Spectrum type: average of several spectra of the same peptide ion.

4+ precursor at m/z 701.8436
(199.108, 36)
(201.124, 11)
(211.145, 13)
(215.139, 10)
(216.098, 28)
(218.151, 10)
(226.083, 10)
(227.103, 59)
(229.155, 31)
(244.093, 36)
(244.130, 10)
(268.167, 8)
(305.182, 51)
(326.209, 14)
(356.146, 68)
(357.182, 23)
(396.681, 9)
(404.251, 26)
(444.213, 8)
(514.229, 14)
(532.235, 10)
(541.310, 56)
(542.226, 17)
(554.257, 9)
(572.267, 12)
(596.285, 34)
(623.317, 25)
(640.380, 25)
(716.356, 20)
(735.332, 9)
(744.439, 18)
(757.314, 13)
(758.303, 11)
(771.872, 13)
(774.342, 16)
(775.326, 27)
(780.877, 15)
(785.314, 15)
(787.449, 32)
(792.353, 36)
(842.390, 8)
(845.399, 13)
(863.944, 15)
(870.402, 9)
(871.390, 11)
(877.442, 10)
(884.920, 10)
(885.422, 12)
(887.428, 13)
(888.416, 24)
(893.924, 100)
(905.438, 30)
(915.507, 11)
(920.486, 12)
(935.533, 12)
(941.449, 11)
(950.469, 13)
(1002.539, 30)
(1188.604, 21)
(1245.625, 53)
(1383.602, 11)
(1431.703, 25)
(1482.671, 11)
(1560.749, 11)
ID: NELSQYGILPEEWGGESQFVHVSAK
Estimated confidence: high, 99%
Modifications: none | Chemical formula: C126H186N32O41 | Theoretical neutral mass: 2803.3453 Da | Explained intensity: 79% | Bonds covered: 20 of 24 | From protein: Translation initiation factor IF-2 (infB, P0A705) | Location: 512-536 | Organism: Escherichia coli
Peaks accounted for:
199.108 int. PE-CO
201.124 y2-NH3
211.145 int. LP
216.098 a2
218.151 y2
226.083 b2-H2O
227.103 int. PE
244.093 b2
305.182 y3
356.146 int. PEE
404.251 y4
444.213 b4
541.310 y5
542.226 int. PEEW
554.257 b5-H2O
572.267 b5
596.285 y16^3+
623.317 y12^2+
640.380 y6
716.356 y13^2+
735.332 b6
771.872 y14-H2O^2+
774.342 b7-H2O
775.326 b7-NH3
780.877 y14^2+
787.449 y7
792.353 b7
845.399 y15^2+
877.442 a8
884.920 y16-H2O^2+
885.422 y16-H2O^2+ iso1
887.428 b8-H2O
888.416 b8-NH3
893.924 y16^2+
905.438 b8
915.507 y8
950.469 y17^2+
1002.539 y9
1188.604 y11
1245.625 y12
1431.703 y13
1560.749 y14

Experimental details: The sample was sourced from Escherichia coli. Fragmentation | HCD.